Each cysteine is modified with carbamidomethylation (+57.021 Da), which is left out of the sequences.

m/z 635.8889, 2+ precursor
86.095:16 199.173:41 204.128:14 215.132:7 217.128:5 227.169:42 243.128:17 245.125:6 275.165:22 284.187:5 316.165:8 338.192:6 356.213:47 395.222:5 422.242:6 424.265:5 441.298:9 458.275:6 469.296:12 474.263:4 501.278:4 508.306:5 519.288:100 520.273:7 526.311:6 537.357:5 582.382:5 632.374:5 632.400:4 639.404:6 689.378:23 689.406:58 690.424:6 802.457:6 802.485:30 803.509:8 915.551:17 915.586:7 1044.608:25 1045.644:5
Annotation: no assignments
Best match: unidentified

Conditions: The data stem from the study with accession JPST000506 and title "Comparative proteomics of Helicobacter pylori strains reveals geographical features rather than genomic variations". Experimental condition: organism: Helicobacter pylori. The sample was digested using trypsin.